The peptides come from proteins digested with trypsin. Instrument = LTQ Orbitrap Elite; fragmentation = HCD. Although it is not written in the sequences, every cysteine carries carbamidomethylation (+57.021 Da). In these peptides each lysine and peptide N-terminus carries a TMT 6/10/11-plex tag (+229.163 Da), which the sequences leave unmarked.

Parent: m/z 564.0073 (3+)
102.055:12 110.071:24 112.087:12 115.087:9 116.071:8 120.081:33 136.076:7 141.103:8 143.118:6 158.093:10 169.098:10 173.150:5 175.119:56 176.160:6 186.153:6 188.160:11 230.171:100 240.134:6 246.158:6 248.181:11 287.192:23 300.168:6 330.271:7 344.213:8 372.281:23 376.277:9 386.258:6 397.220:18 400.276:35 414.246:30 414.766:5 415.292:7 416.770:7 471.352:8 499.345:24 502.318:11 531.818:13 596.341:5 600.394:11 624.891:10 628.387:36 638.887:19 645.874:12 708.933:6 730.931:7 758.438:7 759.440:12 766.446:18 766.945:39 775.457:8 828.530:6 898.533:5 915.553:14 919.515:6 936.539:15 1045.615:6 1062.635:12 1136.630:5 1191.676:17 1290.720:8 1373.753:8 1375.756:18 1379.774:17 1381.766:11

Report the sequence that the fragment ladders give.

With a charge of 3+, the precursor at m/z 564.0073 amounts to 1689.000 Da as a neutral molecule.

y-ion ladder, read starting at the C-terminus, from H2O plus a proton (19.018):
y1 175.119: +156.101 = R
y2 246.158: +71.039 = A
y4 414.246: +168.088 = tentatively A + P, order unknown
y6 828.530: +414.284 = tentatively G + K(+229.16), order unknown
y7 915.553: +87.023 = S
y8 1062.635: +147.082 = F
y9 1191.676: +129.041 = E
What is left from the last y ion to MH+: 498.33 = tentatively L/I + R, after taking off the terminal +229.16, order unknown

b ions: N-terminus first, starting mass one proton (1.007):
b1 287.192: +286.185 = G with the terminal +229.16
b2 400.276: +113.084 = L/I
b3 499.345: +99.069 = V
b4 628.387: +129.042 = E
b5 775.457: +147.070 = F
b7 919.515: +144.058 = tentatively G + S, order unknown

b 919.515 plus y 828.530 differs from the neutral mass plus two protons by 57.03 = G
b 919.515 plus y 414.246 differs from the neutral mass plus two protons by 357.25 = K(+229.16)

The steps fix GLVEFSGK[168.088 Da]AR, where a mass stands for residues that they leave open. Each L may be isoleucine.

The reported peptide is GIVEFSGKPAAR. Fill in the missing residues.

PA accounts for the 168.088 gap (calc. 168.090).
The peptide's calculated mass is 1688.998 Da.

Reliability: 0.99
Explained peaks:
m/z 230.171: whole tag
m/z 175.119: y1
m/z 628.387: b4
m/z 400.276: b2
m/z 120.081: immonium F
m/z 414.246: y4
m/z 499.345: b3
m/z 372.281: a2
m/z 287.192: b1
m/z 638.887: b8 2+
m/z 397.220: y4-NH3
m/z 1191.676: y9
m/z 915.553: y7
m/z 531.818: y8 2+
m/z 102.055: immonium E
m/z 645.874: y10 2+
m/z 1062.635: y8
m/z 112.087: immonium R-NH3
m/z 502.318: internal SGK
m/z 600.394: a4
m/z 158.093: y1-NH3
m/z 169.098: internal PA
m/z 1290.720: y10
m/z 775.457: b5
m/z 471.352: a3
m/z 141.103: internal PA-CO
m/z 758.438: b11 2+
m/z 386.258: y5 2+
m/z 246.158: y2
m/z 828.530: y6
m/z 1045.615: y8-NH3
m/z 300.168: y3-NH3
m/z 919.515: b7
m/z 240.134: internal PAA
m/z 596.341: y9 2+
m/z 414.766: y6 2+
m/z 898.533: y7-NH3